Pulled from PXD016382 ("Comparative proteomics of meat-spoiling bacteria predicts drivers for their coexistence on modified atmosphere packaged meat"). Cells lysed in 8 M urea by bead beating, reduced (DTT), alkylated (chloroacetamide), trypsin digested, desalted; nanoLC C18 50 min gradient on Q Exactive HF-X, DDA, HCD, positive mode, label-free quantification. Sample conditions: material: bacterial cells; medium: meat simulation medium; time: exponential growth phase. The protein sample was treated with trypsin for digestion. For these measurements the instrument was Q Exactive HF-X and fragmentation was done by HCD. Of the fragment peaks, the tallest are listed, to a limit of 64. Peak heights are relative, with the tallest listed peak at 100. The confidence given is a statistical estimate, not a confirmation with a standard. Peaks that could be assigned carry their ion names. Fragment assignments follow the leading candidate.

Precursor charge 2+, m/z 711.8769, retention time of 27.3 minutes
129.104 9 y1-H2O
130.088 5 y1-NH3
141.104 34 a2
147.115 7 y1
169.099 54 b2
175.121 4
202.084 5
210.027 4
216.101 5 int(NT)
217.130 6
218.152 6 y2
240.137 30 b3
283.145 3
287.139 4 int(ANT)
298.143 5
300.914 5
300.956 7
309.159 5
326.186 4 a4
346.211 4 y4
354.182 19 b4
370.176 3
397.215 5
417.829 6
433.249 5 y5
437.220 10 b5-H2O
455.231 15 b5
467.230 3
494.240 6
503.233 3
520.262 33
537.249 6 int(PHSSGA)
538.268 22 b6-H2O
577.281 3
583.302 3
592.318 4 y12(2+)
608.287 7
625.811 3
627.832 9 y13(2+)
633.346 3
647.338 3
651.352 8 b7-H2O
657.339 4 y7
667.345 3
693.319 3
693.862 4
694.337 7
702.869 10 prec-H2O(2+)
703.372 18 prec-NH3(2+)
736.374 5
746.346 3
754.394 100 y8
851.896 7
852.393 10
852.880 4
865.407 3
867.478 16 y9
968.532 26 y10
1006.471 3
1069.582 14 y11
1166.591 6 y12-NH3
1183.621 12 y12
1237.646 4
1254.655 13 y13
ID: [Delta:H(2)C(2)]-AAANTTLPHSSGAAK - probable, 85%
Mods: an acetaldehyde adduct on the N-terminus; Calculated mass: 1421.7263 Da; Error: +9.1 ppm; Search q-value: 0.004; Observed mass: 1421.739 Da; Order not fixed by the main ion series: A1-A2, H9-S10, G12-A13